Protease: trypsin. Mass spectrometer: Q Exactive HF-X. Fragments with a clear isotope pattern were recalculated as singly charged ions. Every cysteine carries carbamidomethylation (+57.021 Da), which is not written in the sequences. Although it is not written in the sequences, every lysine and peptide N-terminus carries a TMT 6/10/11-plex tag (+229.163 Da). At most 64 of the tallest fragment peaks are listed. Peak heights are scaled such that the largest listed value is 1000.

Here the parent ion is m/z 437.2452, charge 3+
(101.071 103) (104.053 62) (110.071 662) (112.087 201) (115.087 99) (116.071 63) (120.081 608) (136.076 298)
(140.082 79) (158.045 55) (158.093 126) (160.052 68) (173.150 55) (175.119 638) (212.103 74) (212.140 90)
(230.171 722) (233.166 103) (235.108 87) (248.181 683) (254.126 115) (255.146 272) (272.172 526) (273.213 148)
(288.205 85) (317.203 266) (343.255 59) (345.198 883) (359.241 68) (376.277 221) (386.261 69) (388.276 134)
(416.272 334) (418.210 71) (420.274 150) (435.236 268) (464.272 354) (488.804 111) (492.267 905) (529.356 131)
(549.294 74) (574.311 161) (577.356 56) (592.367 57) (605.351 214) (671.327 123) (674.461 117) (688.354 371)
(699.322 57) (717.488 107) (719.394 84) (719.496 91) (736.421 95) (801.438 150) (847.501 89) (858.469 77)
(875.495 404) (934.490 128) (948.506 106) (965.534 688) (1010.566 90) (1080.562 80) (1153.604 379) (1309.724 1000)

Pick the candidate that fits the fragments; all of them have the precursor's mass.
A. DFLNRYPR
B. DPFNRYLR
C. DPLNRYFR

A fits best.

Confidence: very strong
Peak annotations: prec = 1309.724, b2 = 492.267, b1 = 345.198, whole tag = 230.171, y7 = 965.534, y1 = 175.119, imm. F = 120.081, y2 = 272.172, b5 = 875.495, y5-NH3 = 688.354, a2 = 464.272, imm. Y = 136.076, y2-NH3 = 255.146, y3 = 435.236, a1 = 317.203, b3 = 605.351, imm. R-NH3 = 112.087, y4-NH3 = 574.311, y6-NH3 = 801.438, y1-NH3 = 158.093, y7-NH3 = 948.506, a5 = 847.501, b4 = 719.394, b5-NH3 = 858.469, y3-NH3 = 418.210, a3 = 577.356